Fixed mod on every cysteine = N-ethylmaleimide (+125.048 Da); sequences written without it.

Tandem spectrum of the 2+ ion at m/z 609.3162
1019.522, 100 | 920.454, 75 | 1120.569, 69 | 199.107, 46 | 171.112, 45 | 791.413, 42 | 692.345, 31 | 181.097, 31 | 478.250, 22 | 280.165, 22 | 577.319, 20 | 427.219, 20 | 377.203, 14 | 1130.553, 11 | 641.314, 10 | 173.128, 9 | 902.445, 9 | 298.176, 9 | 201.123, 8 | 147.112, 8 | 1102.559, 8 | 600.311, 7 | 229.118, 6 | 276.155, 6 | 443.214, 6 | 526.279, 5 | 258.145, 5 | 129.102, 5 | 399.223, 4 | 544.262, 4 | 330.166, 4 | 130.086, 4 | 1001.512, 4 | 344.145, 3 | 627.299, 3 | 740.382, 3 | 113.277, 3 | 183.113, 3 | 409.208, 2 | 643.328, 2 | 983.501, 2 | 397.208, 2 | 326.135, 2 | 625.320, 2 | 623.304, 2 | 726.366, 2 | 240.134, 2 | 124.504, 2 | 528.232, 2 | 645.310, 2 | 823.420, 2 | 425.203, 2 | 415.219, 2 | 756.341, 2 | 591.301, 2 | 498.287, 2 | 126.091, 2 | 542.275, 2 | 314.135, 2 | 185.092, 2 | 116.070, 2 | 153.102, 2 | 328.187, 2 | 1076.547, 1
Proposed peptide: PTVEVDVTTEK
Estimated confidence: 99%
Close rivals: nothing close
Theoretical neutral mass: 1216.6187 Da
Precursor neutral mass: 1216.618 Da
Matched peaks: y1-H2O at 129.102 | y1-NH3 at 130.086 | y1 at 147.112 | a2 at 171.112 | int. TV-CO at 173.128 | b2-H2O at 181.097 | int. TV-H2O at 183.113 | b2 at 199.107 | int. TV at 201.123 | int. VE at 229.118 | y2-H2O at 258.145 | y2 at 276.155 | b3-H2O at 280.165 | b3 at 298.176 | int. EVD-H2O at 326.135 | int. VEV at 328.187 | int. TVE at 330.166 | int. EVD at 344.145 | y3 at 377.203 | a4 at 399.223 | b4-H2O at 409.208 | int. VDVT at 415.219 | b4 at 427.219 | int. VEVD at 443.214 | y4 at 478.250 | y5 at 577.319 | prec-H2O^2 at 600.311 | b6-H2O at 623.304 | b6 at 641.314 | y6 at 692.345 | b7 at 740.382 | y7 at 791.413 | b8-H2O at 823.420 | y8-H2O at 902.445 | y8 at 920.454 | y9-H2O at 1001.512 | y9 at 1019.522 | y10-H2O at 1102.559 | y10 at 1120.569

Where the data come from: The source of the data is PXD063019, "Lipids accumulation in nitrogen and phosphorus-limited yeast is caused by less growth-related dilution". The study covers Yarrowia lipolytica and Rhodotorula toruloides. The protease used was trypsin. The technique used to fragment the peptides was HCD.